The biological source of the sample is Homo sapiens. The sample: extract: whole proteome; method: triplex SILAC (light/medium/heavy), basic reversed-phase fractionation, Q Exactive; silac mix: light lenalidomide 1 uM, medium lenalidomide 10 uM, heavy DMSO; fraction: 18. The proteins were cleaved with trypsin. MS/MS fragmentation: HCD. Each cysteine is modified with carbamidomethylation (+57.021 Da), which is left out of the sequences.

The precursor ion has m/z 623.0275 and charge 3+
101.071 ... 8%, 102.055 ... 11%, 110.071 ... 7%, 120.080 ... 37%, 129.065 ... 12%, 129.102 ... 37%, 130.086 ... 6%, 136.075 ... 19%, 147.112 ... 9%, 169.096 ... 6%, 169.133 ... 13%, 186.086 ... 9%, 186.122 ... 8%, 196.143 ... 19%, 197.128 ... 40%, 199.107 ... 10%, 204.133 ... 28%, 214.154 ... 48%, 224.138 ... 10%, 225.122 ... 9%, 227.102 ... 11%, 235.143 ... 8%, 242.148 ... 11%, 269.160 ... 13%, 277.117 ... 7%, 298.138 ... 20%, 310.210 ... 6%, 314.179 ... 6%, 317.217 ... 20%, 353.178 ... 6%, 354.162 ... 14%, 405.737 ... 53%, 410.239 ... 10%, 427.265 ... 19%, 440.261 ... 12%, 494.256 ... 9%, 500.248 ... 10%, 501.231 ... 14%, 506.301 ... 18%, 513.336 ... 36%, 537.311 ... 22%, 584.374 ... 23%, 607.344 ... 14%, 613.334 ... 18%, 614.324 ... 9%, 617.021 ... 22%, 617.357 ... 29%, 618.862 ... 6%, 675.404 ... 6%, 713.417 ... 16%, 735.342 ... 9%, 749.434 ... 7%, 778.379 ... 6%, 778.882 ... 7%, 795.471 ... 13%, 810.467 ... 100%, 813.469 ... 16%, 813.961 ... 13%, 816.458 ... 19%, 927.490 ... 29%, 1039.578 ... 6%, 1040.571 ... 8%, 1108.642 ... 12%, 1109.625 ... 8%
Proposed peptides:
* QIEFLKGQLPEAPVIGK, 99%
Modifications: none; Monoisotopic mass: 1866.0615 Da; Precursor error: -0.4 ppm; Protein match: Double-stranded RNA-specific adenosine deaminase (ADAR, P55265); Protein's organism: Homo sapiens; Measured neutral mass: 1866.061 Da; Stretches of unproven order: Q1-I2, E3-F4, K6-G7, Q8-L9, P13-V14
Annotated peaks: 101.071 = a1, 102.055 = imm E, 120.080 = imm F, 129.102 = y1-H2O, 130.086 = y1-NH3, 147.112 = y1, 169.096 = internal AP, 169.133 = internal PV-CO, 186.086 = internal GQ, 186.122 = y2-H2O, 197.128 = internal PV, 199.107 = internal PE-CO, 204.133 = y2, 214.154 = a2, 224.138 = b2-H2O, 225.122 = b2-NH3, 227.102 = internal PE, 242.148 = b2, 277.117 = internal EF, 298.138 = internal PEA, 310.210 = internal PVI, 314.179 = internal KGQ, 317.217 = y3, 353.178 = b3-H2O, 354.162 = b3-NH3, 405.737 = y8^2, 427.265 = internal LKGQ, 494.256 = internal PEAPV, 500.248 = b4-H2O, 501.231 = b4-NH3, 513.336 = y5, 584.374 = y6, 607.344 = internal PEAPVI, 613.334 = b5-H2O, 617.021 = prec-H2O^3, 617.357 = prec-H2O^3+i, 618.862 = y12^2, 675.404 = y13^2, 713.417 = y7, 810.467 = y8, 813.469 = y15^2, 816.458 = b7, 927.490 = b8-NH3, 1039.578 = b9-H2O, 1040.571 = b9-NH3